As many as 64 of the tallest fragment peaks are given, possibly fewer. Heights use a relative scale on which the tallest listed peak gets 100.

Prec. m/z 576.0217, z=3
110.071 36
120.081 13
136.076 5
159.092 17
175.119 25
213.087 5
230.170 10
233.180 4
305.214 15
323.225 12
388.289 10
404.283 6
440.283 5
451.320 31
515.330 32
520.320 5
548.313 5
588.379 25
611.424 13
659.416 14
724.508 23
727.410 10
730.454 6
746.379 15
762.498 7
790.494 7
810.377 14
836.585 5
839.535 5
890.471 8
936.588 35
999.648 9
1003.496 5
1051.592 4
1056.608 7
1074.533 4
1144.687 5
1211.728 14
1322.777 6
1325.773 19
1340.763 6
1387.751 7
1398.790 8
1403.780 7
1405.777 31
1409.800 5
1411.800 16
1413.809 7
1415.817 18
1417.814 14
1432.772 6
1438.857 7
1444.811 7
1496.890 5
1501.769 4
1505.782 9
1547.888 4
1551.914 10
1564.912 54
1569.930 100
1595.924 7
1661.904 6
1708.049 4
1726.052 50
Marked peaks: 175.12 -> y1 +R; 515.33 -> y4 +NLL; 727.41 -> y6 +PD; 890.47 -> y7 +Y; 1322.78 -> y8 +K[TMTpro]; 404.28 -> b1 +[TMTpro]-V; 836.59 -> b2 +K[TMTpro]; 999.65 -> b3 +Y; 1211.73 -> b5 +PD; 1325.77 -> b6 +N; 1438.86 -> b7 +L; 1726.05 -> parent; 136.08 -> imm Y; 305.21 -> intact tag
Peptide call: [TMTpro]-VK[TMTpro]YPDNLLR (almost certain)
PTMs: a TMTpro tag on the N-terminus and a TMTpro tag on K2 | Error: -0.1 ppm | Explained intensity: 24% | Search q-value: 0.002 | Protein match: Receptor-type tyrosine-protein phosphatase N2 (Ptprn2, Q63475) | Position in protein: 207-215 | Organism: Rattus norvegicus | Neutral mass: 1725.043 Da | Order not fixed by the main ion series: P4-D5

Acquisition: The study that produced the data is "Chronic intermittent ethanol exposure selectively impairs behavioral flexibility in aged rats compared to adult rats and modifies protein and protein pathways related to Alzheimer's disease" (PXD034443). The sample material stems from Rattus norvegicus. The sample: material: hippocampus; time: young adult (8 weeks old at start); tmt mix: ethanol gavage and water gavage rats; fraction: 15. enzyme=trypsin. Mass spectrometer used: Q Exactive HF.